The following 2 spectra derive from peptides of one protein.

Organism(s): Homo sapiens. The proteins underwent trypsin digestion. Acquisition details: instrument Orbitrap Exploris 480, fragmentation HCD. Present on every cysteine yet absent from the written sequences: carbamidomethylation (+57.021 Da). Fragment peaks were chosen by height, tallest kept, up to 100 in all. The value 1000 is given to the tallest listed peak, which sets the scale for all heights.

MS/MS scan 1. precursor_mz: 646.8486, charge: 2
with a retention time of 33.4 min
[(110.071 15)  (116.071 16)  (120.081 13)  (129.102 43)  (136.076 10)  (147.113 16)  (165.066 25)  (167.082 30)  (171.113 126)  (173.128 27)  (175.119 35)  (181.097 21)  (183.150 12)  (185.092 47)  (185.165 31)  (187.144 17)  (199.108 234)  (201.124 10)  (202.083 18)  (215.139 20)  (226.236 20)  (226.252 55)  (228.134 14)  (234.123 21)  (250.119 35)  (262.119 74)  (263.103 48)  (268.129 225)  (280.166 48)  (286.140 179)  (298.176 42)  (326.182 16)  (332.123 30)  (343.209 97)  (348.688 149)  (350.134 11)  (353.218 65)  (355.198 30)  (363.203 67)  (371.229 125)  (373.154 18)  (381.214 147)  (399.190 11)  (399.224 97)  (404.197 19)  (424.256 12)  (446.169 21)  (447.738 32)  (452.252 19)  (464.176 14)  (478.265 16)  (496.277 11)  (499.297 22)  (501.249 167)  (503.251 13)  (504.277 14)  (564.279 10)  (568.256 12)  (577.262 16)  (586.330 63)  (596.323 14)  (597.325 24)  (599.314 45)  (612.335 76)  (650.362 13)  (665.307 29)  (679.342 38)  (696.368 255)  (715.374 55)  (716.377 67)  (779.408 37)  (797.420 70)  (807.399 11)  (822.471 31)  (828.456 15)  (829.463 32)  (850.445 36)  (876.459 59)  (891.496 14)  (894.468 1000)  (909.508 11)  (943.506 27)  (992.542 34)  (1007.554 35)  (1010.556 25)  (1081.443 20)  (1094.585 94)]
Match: TPSLPTPPTREP - 99%
Assignments:
116.071 y1 +P
599.314 y5
696.368 y6 +P
348.688 y6^2+
797.420 y7 +T
894.468 y8 +P
447.738 y8^2+
1007.554 y9 +L
504.277 y9^2+
1094.585 y10 +S
596.323 y11^2+ +P
199.108 b2 +TP
286.140 b3 +S
399.224 b4 +L
496.277 b5 +P
597.325 b6 +T
679.342 y6-NH3
779.408 y7-H2O
876.459 y8-H2O
181.097 b2-H2O
268.129 b3-H2O
381.214 b4-H2O
478.265 b5-H2O
171.113 a2
371.229 a4
167.082 int PS-H2O
173.128 int SL-CO
185.092 int PS
201.124 int SL
280.166 int PSL-H2O
298.176 int PSL
650.362 int PTPPTR

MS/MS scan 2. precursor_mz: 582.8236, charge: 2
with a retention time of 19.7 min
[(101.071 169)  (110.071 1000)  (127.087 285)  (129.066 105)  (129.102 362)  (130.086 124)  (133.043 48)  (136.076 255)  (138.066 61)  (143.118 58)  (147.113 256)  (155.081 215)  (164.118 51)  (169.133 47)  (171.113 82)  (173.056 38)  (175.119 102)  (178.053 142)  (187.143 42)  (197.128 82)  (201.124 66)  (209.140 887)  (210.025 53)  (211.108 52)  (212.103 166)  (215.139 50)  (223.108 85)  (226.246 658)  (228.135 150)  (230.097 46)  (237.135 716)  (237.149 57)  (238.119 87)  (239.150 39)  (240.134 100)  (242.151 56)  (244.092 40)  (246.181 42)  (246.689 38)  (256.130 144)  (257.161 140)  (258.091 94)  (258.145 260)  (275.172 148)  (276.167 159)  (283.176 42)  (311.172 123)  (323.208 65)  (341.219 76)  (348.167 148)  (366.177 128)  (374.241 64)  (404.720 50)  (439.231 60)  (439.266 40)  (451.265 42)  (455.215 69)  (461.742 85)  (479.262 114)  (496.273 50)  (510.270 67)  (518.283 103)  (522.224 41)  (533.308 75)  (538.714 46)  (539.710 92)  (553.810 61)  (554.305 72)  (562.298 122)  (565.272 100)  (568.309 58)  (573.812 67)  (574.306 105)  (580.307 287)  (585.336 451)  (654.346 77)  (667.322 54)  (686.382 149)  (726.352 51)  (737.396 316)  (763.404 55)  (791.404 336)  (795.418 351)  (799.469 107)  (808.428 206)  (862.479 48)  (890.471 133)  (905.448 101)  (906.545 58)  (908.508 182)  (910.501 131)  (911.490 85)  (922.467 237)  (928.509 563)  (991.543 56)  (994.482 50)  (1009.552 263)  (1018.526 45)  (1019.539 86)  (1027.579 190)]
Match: HVEITPNVQK - 99%
Assignments:
147.113 y1 +K
275.172 y2 +Q
374.241 y3 +V
585.336 y5 +PN
686.382 y6 +T
799.469 y7 +I
928.509 y8 +E
1027.579 y9 +V
237.135 b2 +HV
366.177 b3 +E
479.262 b4 +I
580.307 b5 +T
791.404 b7 +PN
890.471 b8 +V
1018.526 b9 +Q
129.102 y1-H2O
130.086 y1-NH3
257.161 y2-H2O
258.145 y2-NH3
568.309 y5-NH3
910.501 y8-H2O
911.490 y8-NH3
348.167 b3-H2O
562.298 b5-H2O
209.140 a2
451.265 a4
862.479 a8
573.812 p-H2O^2+
574.306 p-NH3^2+
187.143 int IT-CO
197.128 int IT-H2O
212.103 int PN
215.139 int IT
228.135 int VQ
311.172 int PNV
439.231 int PNVQ
101.071 imm. Q
110.071 imm. H

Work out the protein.
Microtubule-associated protein tau (MAPT, P10636).

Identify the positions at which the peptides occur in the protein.
HVEITPNVQK (304-313), TPSLPTPPTREP (529-540).

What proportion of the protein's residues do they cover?
Sequence coverage: 22/758 residues, 3%.